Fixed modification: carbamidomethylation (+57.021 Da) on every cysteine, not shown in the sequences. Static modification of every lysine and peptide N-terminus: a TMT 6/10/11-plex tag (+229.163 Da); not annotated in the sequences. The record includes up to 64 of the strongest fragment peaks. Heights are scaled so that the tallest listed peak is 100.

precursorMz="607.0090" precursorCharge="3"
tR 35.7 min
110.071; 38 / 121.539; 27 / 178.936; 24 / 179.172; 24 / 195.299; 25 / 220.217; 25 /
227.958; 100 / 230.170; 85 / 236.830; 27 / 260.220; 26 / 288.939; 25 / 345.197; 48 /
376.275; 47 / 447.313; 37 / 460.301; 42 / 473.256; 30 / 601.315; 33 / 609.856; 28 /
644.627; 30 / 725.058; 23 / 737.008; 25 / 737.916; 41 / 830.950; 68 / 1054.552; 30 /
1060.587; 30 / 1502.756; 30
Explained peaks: y1 +K at 376.275, y2 +A at 447.313, y4++ +KD at 460.301, y7++ +PSD at 609.856, y9++ +QQ at 737.916, b1 +D at 345.197, b2 +Q at 473.256, b3 +Q at 601.315, whole tag at 230.170
Peptide: DQQPSDKDAK, probability 99%
Modifications: only the fixed ones
Formula: C69[13C]12H134N17[15N]3O26
Calculated mass: 1818.0092 Da
Mass error: -2.2 ppm
Backbone bonds with an ion: 6 of 9
Protein match: GM13065p (CG12288, Q8MSG1)
Taxon: Drosophila melanogaster
Measured neutral mass: 1818.005 Da

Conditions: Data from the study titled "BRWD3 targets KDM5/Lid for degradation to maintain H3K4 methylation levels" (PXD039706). Sample origin: Drosophila melanogaster. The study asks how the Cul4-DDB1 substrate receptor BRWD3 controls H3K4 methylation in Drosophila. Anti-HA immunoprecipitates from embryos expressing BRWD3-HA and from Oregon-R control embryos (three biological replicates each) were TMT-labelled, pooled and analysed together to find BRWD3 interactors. 18-24 h embryos lysed in NP40 buffer; anti-HA magnetic bead IP; methanol/chloroform precipitation, trypsin digestion, TMT10plex labelling, pooled; MudPIT (C18/SCX) nanoLC-MS/MS with data-dependent HCD on Orbitrap. The sample: material: embryos; time: 18-24 h after egg laying; extract: anti-HA immunoprecipitation; mixed conditions: BRWD3-HA IP and Oregon-R control IP, 3 replicates each. Digestion enzyme: trypsin. The instrument was Orbitrap Fusion, and the fragmentation method was HCD.